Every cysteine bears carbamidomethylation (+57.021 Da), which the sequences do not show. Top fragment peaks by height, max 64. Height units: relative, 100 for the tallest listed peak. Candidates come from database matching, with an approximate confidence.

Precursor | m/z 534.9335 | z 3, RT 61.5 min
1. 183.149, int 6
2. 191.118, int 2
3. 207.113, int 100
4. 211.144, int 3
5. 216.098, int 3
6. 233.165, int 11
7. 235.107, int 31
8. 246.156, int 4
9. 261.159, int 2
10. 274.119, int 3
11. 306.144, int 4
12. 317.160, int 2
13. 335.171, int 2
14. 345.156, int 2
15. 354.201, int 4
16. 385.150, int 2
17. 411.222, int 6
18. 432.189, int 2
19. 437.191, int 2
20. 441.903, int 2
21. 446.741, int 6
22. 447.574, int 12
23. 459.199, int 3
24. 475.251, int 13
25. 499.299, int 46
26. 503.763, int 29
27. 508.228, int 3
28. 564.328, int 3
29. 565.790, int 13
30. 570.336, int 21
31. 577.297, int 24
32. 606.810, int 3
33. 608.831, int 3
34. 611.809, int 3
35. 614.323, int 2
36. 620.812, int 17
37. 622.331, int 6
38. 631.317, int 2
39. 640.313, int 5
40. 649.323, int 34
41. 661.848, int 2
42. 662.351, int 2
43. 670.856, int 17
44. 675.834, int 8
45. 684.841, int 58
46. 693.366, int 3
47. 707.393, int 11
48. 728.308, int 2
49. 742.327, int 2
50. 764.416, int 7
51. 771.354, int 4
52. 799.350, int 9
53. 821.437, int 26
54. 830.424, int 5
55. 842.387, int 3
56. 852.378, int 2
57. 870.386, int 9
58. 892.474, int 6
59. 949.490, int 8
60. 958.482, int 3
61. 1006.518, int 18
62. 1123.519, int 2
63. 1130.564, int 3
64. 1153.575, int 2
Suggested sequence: SFAGSFGGAGGHAPGVAR
Confidence in the match: very high, 99%
Theoretical neutral mass: 1601.7699 Da; Precursor mass error: +5.5 ppm; Protein match: Heterogeneous nuclear ribonucleoprotein M (HNRNPM, P52272); Organism: Homo sapiens; Order not fixed by the main ion series: S1-F2, P14-V16, A17-R18
Explained peaks: 246.156 = y2 | 499.299 = y5 | 570.336 = y6 | 707.393 = y7 | 354.201 = y7++ | 764.416 = y8 | 821.437 = y9 | 411.222 = y9++ | 892.474 = y10 | 446.741 = y10++ | 949.490 = y11 | 475.251 = y11++ | 1006.518 = y12 | 503.763 = y12++ | 1153.575 = y13 | 577.297 = y13++ | 620.812 = y14++ | 649.323 = y15++ | 684.841 = y16++ | 235.107 = b2 | 306.144 = b3 | 611.809 = y14-H2O++ | 640.313 = y15-H2O++ | 675.834 = y16-H2O++ | 345.156 = b4-H2O | 432.189 = b5-H2O | 508.228 = b12-H2O++ | 207.113 = a2 | 216.098 = int AGS

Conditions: The specimen is from Homo sapiens. Sample details: run type: fraction series; material: cell lysate tryptic digest; method: 2D SCX-RP UHPLC-MS/MS, long gradients; fraction: SCX 500 mM salt step. MS2 fragmentation method: HCD.